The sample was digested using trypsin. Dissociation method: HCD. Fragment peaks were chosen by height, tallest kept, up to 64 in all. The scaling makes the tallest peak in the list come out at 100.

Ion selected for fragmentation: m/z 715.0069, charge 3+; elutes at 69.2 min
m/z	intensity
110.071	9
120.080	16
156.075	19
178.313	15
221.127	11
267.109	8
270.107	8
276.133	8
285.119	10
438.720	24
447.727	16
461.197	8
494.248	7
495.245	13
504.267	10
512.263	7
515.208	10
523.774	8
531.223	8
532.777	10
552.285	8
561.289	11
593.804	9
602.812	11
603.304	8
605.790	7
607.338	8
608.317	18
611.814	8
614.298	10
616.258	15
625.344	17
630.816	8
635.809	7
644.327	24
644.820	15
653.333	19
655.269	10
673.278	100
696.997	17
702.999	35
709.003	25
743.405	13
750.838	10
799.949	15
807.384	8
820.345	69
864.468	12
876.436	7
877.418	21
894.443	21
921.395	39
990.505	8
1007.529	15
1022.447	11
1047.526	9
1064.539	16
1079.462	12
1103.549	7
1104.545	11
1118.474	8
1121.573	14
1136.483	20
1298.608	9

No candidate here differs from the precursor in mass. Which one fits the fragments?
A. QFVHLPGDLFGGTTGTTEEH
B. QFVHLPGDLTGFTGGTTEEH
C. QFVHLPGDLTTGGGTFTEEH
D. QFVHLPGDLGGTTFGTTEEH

Answer: D (QFVHLPGDLGGTTFGTTEEH). The matched b and y ions number 13 for A, 13 for B, 12 for C and 23 for D.

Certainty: very high
Identified fragments: 110.071 (imm H), 120.080 (imm F), 156.075 (y1), 267.109 (y2-H2O), 270.107 (int PGD), 276.133 (b2), 285.119 (y2), 438.720 (b8-H2O++), 447.727 (b8++), 461.197 (y8++), 494.248 (b4-H2O), 504.267 (b9++), 512.263 (b4), 515.208 (y4), 523.774 (b10-H2O++), 531.223 (y10-H2O++), 532.777 (b10++), 552.285 (b11-H2O++), 561.289 (b11++), 602.812 (b12-H2O++), 603.304 (b12-NH3++), 607.338 (b5-H2O), 608.317 (b5-NH3), 611.814 (b12++), 616.258 (y5), 625.344 (b5), 653.333 (b13-H2O++), 655.269 (y6-H2O), 673.278 (y6), 709.003 (prec-H2O+++), 750.838 (y15-H2O++), 807.384 (y16-H2O++), 820.345 (y7), 876.436 (b8-H2O), 877.418 (b8-NH3), 894.443 (b8), 921.395 (y8), 990.505 (b9-NH3), 1007.529 (b9), 1022.447 (y9), 1047.526 (b10-NH3), 1064.539 (b10), 1079.462 (y10), 1103.549 (b11-H2O), 1104.545 (b11-NH3), 1118.474 (y11-H2O), 1121.573 (b11), 1136.483 (y11)